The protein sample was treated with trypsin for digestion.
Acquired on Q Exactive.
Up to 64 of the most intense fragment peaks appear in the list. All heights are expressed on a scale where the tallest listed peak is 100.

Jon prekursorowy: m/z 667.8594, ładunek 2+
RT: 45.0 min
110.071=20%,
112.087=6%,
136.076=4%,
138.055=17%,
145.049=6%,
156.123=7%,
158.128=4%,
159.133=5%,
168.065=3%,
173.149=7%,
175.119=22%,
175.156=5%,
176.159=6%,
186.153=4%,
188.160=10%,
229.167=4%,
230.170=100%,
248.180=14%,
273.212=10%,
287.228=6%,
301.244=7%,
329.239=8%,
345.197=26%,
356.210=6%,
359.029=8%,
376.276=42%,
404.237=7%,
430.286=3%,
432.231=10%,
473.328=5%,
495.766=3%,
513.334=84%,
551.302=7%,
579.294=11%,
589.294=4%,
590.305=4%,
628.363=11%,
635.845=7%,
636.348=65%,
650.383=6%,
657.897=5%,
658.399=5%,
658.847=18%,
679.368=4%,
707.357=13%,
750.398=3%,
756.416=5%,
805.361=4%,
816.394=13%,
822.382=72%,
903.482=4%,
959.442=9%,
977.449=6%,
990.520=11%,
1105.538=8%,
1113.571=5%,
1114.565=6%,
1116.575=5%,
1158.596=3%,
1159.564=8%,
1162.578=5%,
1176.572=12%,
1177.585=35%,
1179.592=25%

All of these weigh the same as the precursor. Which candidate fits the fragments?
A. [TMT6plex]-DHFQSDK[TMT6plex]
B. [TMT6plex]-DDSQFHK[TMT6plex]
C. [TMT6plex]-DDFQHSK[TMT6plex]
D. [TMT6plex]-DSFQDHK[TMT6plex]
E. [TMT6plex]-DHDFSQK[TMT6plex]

The answer is [TMT6plex]-DSFQDHK[TMT6plex], option D.

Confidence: almost certain, 99%
Assignments:
230.170  intact tag
513.334  y2+
822.382  b5+
376.276  y1+
345.197  b1+
110.071  imm(H)
658.847  parent-H2O++
707.357  b4+
579.294  b3+
990.520  y6+
628.363  y3+
432.231  b2+
959.442  b6+
551.302  a3+
404.237  a2+
756.416  y4+
903.482  y5+
805.361  b5-NH3+
495.766  y6++